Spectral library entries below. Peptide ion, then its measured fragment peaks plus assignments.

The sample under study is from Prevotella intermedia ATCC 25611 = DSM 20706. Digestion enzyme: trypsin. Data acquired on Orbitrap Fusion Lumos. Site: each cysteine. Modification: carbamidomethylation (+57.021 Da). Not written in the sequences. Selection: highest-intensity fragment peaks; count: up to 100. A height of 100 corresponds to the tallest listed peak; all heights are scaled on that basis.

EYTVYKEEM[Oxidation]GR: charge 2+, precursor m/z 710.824
101.071	9	?
110.071	24	?
120.081	8	?
129.102	46	?
130.086	9	?
136.075	38	imm Y
147.113	17	?
173.128	15	TV-CO internal
175.119	17	y1
178.242	10	?
188.038	7	?
201.123	14	TV internal
203.103	9	?
203.117	8	?
205.064	6	M[Oxidation]G internal
223.108	23	?
231.098	14	?
232.139	5	y2
234.144	5	?
246.127	5	?
247.108	24	?
251.102	6	?
265.119	73	a2
275.103	23	b2-H2O
278.113	5	?
292.130	7	?
292.165	6	YK internal
293.113	43	b2
301.130	9	?
315.178	10	y3-CH4SO
330.145	8	?
346.176	6	YTV-H2O internal
348.157	8	?
358.140	23	?
364.188	5	YTV internal
368.157	6	?
376.151	61	b3-H2O
379.178	5	y3
383.181	8	y6^2+
394.162	35	b3
420.574	5	?
421.211	5	YKE internal
429.214	14	?
431.261	11	?
432.716	10	y7-CH4SO^2+
444.221	6	y4-CH4SO
447.224	9	?
457.211	7	?
464.715	27	y7^2+
475.220	29	b4-H2O
492.736	6	?
493.230	8	b4
507.219	5	?
508.219	18	y4
514.250	12	y8^2+
532.772	12	y9-CH4SO^2+
560.304	8	?
564.772	21	y9^2+
568.789	5	?
573.264	27	y5-CH4SO
577.303	7	?
601.306	7	?
614.304	7	y10-CH4SO^2+
637.262	34	y5
646.304	7	y10^2+
653.042	5	?
660.821	7	?
669.820	35	?
674.347	27	?
678.827	36	parent-CH4SO^2+
679.329	36	parent-CH4SO^2+ iso1
696.339	7	?
701.359	40	y6-CH4SO
701.819	24	parent-H2O^2+
749.359	6	?
755.649	5	?
765.357	47	y6
787.433	20	?
847.398	6	?
864.422	100	y7-CH4SO
882.446	9	?
898.457	7	?
911.403	6	y7-NH3
913.429	6	b7
914.382	13	?
915.490	10	?
928.420	85	y7
953.370	5	?
963.492	19	y8-CH4SO
1026.514	9	?
1027.488	20	y8
1035.682	5	?
1043.563	8	?
1061.447	7	?
1064.540	26	y9-CH4SO
1128.538	16	y9
1154.578	8	?
1191.489	6	?
1303.199	6	?
1430.471	5	?
Match probability: 99%

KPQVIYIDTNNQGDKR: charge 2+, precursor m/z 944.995
106.841	7	?
122.068	10	?
129.102	37	?
130.209	11	?
134.325	11	?
150.551	12	?
152.528	10	?
162.760	10	?
168.732	10	?
171.077	14	?
175.119	26	y1
181.097	15	?
187.464	12	?
198.123	14	PQ-CO internal
210.816	13	?
211.496	11	?
213.757	12	?
226.119	46	PQ internal
226.155	45	b2
240.546	12	?
244.165	44	?
285.025	14	?
303.214	100	y2
325.187	49	PQV internal
336.203	18	b3-H2O
346.348	13	?
350.394	13	?
368.675	12	?
401.132	21	?
425.287	18	a4
453.284	36	b4
469.314	37	?
566.367	26	b5
629.039	16	?
703.414	15	?
754.001	13	?
880.583	17	?
927.479	16	?
932.457	57	y8
935.983	19	?
936.493	32	parent-NH3^2+
957.557	21	?
1047.482	39	y9
1092.070	16	?
1160.566	38	y10
1261.760	17	?
1281.145	16	?
1323.630	76	y11
1436.712	41	y12
1535.778	36	y13
1586.769	15	b14
Match probability: 99%

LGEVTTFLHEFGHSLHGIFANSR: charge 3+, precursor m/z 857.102
110.071	61	imm H
120.080	28	imm F
129.102	32	?
130.086	9	?
136.075	37	?
141.102	9	?
143.117	13	a2
147.113	17	?
159.076	8	GE-CO internal
169.097	8	?
169.133	10	?
171.113	41	b2
173.128	8	VT-CO internal
175.119	27	y1
183.113	12	VT-H2O internal
183.148	8	?
185.092	10	?
187.071	20	GE internal
187.144	12	?
195.088	10	GH internal
197.128	20	?
199.180	8	?
201.123	23	VT internal
215.139	13	?
226.118	7	?
229.118	14	EV internal
245.093	7	?
249.123	8	TF internal
251.150	11	LH internal
267.108	7	HE internal
272.159	8	a3
286.140	15	GEV internal
296.197	10	?
300.155	87	b3
332.161	13	?
369.176	8	?
371.230	14	a4
399.225	15	b4
447.230	11	y4
451.236	34	y8^2+
471.197	8	HEFG internal
480.282	8	?
514.275	10	?
517.244	10	?
551.294	10	y10^2+
583.308	7	b6-H2O
594.300	36	y5
601.321	8	b6
628.305	8	?
691.019	10	?
702.324	7	?
707.385	20	y6
721.869	30	y13^2+
729.360	13	?
748.383	8	b7
750.401	8	?
757.384	10	y20^3+
764.405	100	y7
777.387	11	y14-H2O^2+
777.887	17	y14-H2O^2+ iso1
778.380	7	b14^2+
786.388	21	y14^2+
794.734	10	?
819.409	7	y22^3+
819.745	13	y22^3+ iso1
845.916	9	y15-H2O^2+
846.411	11	y15-NH3^2+
851.430	12	parent-NH3^3+
854.919	71	y15^2+
898.443	32	?
901.463	74	y8
903.455	12	b16^2+
911.462	46	y16^2+
975.980	7	?
984.997	28	y17^2+
985.497	49	y17^2+ iso1
1014.547	25	y9
1026.515	11	y18-H2O^2+
1027.501	9	?
1035.519	32	y18^2+
1050.541	7	?
1068.538	7	?
1077.533	17	y19-NH3^2+
1084.555	8	y10-NH3
1086.044	56	y19^2+
1086.547	87	y19^2+ iso1
1101.580	37	y10
1115.059	9	?
1127.575	10	b10
1129.540	7	?
1135.579	11	y20^2+
1216.604	15	?
1220.593	8	?
1228.615	16	y22^2+
1238.640	15	y11
1295.659	25	y12
1442.732	26	y13
1571.775	17	y14
1708.825	8	y15
1709.834	12	y15 iso1
Match probability: 99%

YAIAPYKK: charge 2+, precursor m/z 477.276
84.080	7	imm K-NH3
84.262	8	?
86.096	46	imm L/I
120.080	64	?
121.585	7	?
129.102	53	y1-H2O
130.086	12	y1-NH3
136.075	100	imm Y
142.904	8	?
147.112	12	y1
157.133	15	AI-CO internal
171.113	30	?
175.118	17	?
185.128	12	AI internal
186.123	20	?
199.107	15	?
207.113	69	a2
233.130	8	?
235.107	58	b2
249.123	47	?
266.464	8	?
275.208	18	y2
277.118	14	?
277.157	9	?
292.165	10	YK internal
292.815	8	?
348.192	9	b3
360.199	10	?
370.330	8	?
389.218	12	PYK internal
407.840	10	?
431.235	11	?
473.307	20	?
495.919	8	?
528.289	63	?
535.324	61	y4
601.330	15	?
606.361	31	y5
642.333	25	?
676.361	21	?
719.444	34	y6
757.359	48	?
790.482	42	y7
846.019	11	?
858.406	50	?
Match probability: 99%

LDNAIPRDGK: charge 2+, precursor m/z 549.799
84.080	33	imm K-NH3
86.096	51	imm L/I
87.055	6	imm N
101.107	7	imm K
110.071	47	?
120.080	8	?
129.102	100	y1-H2O
130.086	24	y1-NH3
136.075	29	?
138.066	5	?
147.113	39	y1
157.133	4	?
164.118	10	?
166.061	61	?
171.112	5	?
175.118	13	?
178.243	4	?
181.108	5	?
183.113	8	?
186.087	10	?
200.139	5	?
201.123	13	a2
204.134	11	y2
207.113	28	?
209.103	12	?
209.139	29	?
218.150	33	?
219.080	6	?
220.108	40	?
229.118	13	b2
230.077	6	?
235.107	8	?
237.134	98	?
244.165	8	?
254.161	8	?
272.171	4	?
275.171	6	?
276.170	7	?
301.114	13	DNA internal
308.171	19	?
331.234	14	?
332.164	10	?
343.161	17	b3
349.650	9	?
350.135	5	?
358.209	5	?
369.186	8	PRD internal
386.204	10	a4
402.271	8	?
414.198	21	b4
422.214	4	?
431.725	6	?
435.742	7	y8^2+
443.753	4	?
444.221	7	?
462.165	5	?
468.748	52	?
475.751	8	?
482.263	7	?
485.308	18	?
493.255	11	y9^2+
500.747	75	?
513.257	5	?
517.286	5	?
518.282	20	?
533.201	8	?
542.293	5	?
554.300	6	y5-H2O
572.314	83	y5
582.287	4	?
615.257	5	?
619.281	4	?
646.285	6	?
653.321	4	?
659.382	7	?
670.260	9	?
685.398	19	y6
698.291	7	?
705.330	7	?
719.345	4	?
728.393	17	?
747.413	6	?
756.434	13	y7
758.403	19	?
769.328	15	?
783.346	7	?
792.389	16	?
799.429	59	?
818.408	5	?
822.401	16	?
862.438	15	?
863.428	67	?
870.476	18	y8
882.410	9	?
895.460	6	b8
902.502	5	?
969.443	10	?
971.424	14	?
985.503	14	y9
996.471	5	?
Match probability: 99%